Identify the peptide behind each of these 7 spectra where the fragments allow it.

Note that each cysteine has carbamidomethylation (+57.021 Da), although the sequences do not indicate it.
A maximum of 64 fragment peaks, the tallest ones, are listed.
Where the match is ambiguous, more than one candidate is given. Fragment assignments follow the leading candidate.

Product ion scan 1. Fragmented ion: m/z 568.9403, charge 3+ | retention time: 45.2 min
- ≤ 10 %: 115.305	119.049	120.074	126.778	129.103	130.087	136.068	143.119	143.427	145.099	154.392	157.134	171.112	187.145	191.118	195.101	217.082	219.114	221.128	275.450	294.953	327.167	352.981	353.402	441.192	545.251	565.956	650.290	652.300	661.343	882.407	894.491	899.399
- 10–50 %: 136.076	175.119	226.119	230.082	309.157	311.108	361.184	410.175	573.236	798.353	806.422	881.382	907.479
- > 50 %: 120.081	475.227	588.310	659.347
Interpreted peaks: 120.081 imm(F) | 136.076 imm(Y) | 175.119 y1 | 191.118 int FA-CO | 219.114 int FA | 226.119 int PQ | 309.157 int PQT-H2O | 311.108 b2 | 327.167 int PQT | 361.184 y3 | 410.175 b3 | 475.227 y4 | 573.236 b4 | 588.310 y5 | 659.347 y6 | 798.353 b6 | 806.422 y7 | 881.382 b7-H2O | 899.399 b7
Rank 1: YM(ox)VYPQTFALNADR
Confidence in the match: confident
Lower-ranked matches: none

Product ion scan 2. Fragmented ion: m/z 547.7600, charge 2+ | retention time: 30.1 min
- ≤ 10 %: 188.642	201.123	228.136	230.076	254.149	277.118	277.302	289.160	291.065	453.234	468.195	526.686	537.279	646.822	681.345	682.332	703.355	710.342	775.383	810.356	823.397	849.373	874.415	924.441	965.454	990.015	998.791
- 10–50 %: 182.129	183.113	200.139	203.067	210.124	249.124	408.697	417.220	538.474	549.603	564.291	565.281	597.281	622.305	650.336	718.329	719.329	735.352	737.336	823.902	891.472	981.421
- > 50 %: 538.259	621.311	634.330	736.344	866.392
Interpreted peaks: 200.139 a2 | 210.124 b2-H2O | 228.136 b2 | 289.160 y2 | 417.220 y3 | 538.259 p-H2O++ | 564.291 y4 | 621.311 y5 | 718.329 y6-NH3 | 719.329 y6-NH3 13C | 735.352 y6 | 849.373 y7-NH3 | 866.392 y7 | 965.454 y8
Rank 1: QVMNGFQNR at M+1
Confidence in the match: probable
Lower-ranked matches: none

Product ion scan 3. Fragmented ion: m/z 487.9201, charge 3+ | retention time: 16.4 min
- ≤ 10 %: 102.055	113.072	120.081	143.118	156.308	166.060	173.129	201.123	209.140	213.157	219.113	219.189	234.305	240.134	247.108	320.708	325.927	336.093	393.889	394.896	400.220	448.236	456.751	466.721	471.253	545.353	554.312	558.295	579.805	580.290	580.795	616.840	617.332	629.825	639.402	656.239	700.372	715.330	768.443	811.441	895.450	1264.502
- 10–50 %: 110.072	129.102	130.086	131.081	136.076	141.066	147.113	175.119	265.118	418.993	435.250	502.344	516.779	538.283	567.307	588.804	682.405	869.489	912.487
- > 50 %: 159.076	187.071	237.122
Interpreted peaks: 102.055 imm(E) | 110.072 imm(H) | 129.102 y1-H2O | 130.086 y1-NH3 | 136.076 imm(Y) | 147.113 y1 | 435.250 y7++ | 502.344 y4 | 516.779 y8++ | 558.295 y9-H2O++ | 567.307 y9++ | 616.840 y10++ | 639.402 y5 | 768.443 y6 | 869.489 y7
Rank 1: (carb)-DAVTYTEHAKRK
Confidence in the match: confident
Lower-ranked matches: none

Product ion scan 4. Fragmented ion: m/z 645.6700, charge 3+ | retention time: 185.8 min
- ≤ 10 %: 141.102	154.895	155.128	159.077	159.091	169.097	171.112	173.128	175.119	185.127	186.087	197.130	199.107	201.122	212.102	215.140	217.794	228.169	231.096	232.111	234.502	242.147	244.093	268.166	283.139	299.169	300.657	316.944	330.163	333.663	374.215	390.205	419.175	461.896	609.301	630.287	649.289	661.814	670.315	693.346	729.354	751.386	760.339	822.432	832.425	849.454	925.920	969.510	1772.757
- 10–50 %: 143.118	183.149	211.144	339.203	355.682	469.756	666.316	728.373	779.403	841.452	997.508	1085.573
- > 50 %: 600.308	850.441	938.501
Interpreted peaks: 143.118 int GL-CO | 171.112 int GL | 175.119 y1 | 183.149 int PL-CO | 185.127 int LA | 186.087 int QG | 197.130 int TL-H2O | 211.144 int PL | 215.140 int TL | 231.096 int Q(deam)T | 242.147 int LQ | 299.169 int LQG | 300.657 y5++ | 333.663 b6++ | 339.203 int PLQ | 355.682 y6-H2O++ | 374.215 y3 | 390.205 b7++ | 469.756 y8++ | 600.308 y5 | 609.301 b5 | 649.289 b6-NH3 | 666.316 b6 | 728.373 y6 | 779.403 b7 | 832.425 b8-H2O | 841.452 y7 | 850.441 b8 | 938.501 y8 | 969.510 a9 | 997.508 b9 | 1085.573 y9
Rank 1: HQ(deam)TLQGLAFPLQPEAQR
Confidence in the match: possible
Lower-ranked matches: HQTLQ(deam)GLAFPLQPEAQR [unlikely]
Positional isomers that this scan does not fully resolve.

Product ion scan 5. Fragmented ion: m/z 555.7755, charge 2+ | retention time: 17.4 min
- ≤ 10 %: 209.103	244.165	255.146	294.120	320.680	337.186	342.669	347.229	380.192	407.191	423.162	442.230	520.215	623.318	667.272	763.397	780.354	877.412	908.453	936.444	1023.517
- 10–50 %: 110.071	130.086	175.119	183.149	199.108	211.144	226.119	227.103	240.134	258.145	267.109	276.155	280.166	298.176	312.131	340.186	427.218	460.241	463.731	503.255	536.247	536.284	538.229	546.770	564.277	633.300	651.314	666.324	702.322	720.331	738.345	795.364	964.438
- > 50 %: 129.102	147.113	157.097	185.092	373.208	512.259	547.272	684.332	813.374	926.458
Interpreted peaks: 110.071 imm(H) | 129.102 y1-H2O | 130.086 y1-NH3 | 147.113 y1 | 157.097 a2 | 183.149 int PL-CO | 185.092 b2 | 199.108 int PE-CO | 211.144 int PL | 227.103 int PE | 258.145 y2-H2O | 267.109 int EH | 276.155 y2 | 280.166 b3-H2O | 294.120 int HSS-H2O | 298.176 b3 | 312.131 int HSS | 340.186 int PLE | 342.669 y6++ | 373.208 y3 | 380.192 int LEH | 407.191 y7++ | 427.218 b4 | 442.230 y4-H2O | 460.241 y4 | 463.731 y8++ | 503.255 y9-H2O++ | 512.259 y9++ | 536.284 a5 | 546.770 p-H2O++ | 547.272 y5 | 564.277 b5 | 623.318 a6 | 633.300 b6-H2O | 651.314 b6 | 666.324 y6-H2O | 684.332 y6 | 720.331 b7-H2O | 738.345 b7 | 795.364 y7-H2O | 813.374 y7 | 908.453 y8-H2O | 926.458 y8 | 936.444 a9 | 964.438 b9 | 1023.517 y9
Rank 1: SPLEHSSPEK
Confidence in the match: confident
Lower-ranked matches: none

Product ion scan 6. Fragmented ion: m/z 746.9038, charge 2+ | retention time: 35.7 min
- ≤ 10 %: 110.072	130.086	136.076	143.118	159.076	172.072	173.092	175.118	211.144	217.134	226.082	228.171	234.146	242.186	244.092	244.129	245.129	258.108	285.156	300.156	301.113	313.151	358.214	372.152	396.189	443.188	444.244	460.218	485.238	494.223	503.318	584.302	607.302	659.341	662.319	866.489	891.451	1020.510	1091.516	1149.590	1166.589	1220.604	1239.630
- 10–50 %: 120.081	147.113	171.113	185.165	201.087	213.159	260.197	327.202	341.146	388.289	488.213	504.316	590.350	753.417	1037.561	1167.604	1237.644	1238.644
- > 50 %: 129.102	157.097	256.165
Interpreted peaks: 129.102 a1 | 130.086 y1-NH3 | 136.076 imm(Y) | 143.118 int VA-CO | 147.113 y1 | 157.097 b1 | 171.113 int VA | 172.072 int GN | 173.092 int AE-CO | 201.087 int AE | 228.171 a2 | 242.186 y2-H2O | 244.129 int DK | 256.165 b2 | 258.108 int AEG | 260.197 y2 | 285.156 int GNL | 300.156 int VAE | 301.113 int EGN | 327.202 b3 | 372.152 int AEGN | 388.289 y3 | 444.244 int SDKI | 494.223 int YSDK | 503.318 y4 | 590.350 y5 | 753.417 y6 | 866.489 y7 | 1037.561 y9 | 1149.590 y10-NH3 | 1220.604 y11-NH3 | 1237.644 y11 | 1238.644 y11 13C
Rank 1: (carb)-LVAEGNLYSDKIK
Confidence in the match: confident
Lower-ranked matches: none

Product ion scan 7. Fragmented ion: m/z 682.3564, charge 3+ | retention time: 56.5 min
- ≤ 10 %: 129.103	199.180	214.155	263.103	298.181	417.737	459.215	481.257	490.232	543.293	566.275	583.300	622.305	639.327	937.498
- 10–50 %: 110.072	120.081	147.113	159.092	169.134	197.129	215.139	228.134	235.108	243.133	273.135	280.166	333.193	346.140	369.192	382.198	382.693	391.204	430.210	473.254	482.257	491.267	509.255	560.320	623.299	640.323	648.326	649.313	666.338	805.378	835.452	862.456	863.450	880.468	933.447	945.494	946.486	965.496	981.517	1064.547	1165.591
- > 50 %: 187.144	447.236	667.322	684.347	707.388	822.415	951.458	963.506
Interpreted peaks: 110.072 imm(H) | 120.081 imm(F) | 129.103 y1-H2O | 147.113 y1 | 159.092 imm(W) | 169.134 int PV-CO | 187.144 int TI-CO | 197.129 int PV | 214.155 a2 | 215.139 int TI | 228.134 int LN | 235.108 int N(deam)F-CO | 243.133 int IE | 263.103 int N(deam)F | 333.193 y2 | 382.198 b7-H2O++ | 382.693 b7-NH3++ | 391.204 b7++ | 430.210 y3-NH3 | 447.236 y3 | 482.257 b9-H2O++ | 490.232 int N(deam)FLN | 491.267 b9++ | 509.255 b4-NH3 | 543.293 y4-NH3 | 560.320 y4 | 566.275 b5-NH3 | 583.300 b5 | 666.338 b6-H2O | 667.322 b6-NH3 | 684.347 b6 | 707.388 y5 | 822.415 y6 | 862.456 b8-H2O | 863.450 b8-NH3 | 880.468 b8 | 933.447 y7-H2O | 951.458 y7 | 963.506 b9-H2O | 981.517 b9 | 1064.547 y8 | 1165.591 y9
Rank 1: QLFHGTPVTIEN(deam)FLNWK
Confidence in the match: confident
Lower-ranked matches: none

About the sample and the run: Material from Homo sapiens was analysed. enzyme=trypsin. Fragmentation was done with HCD.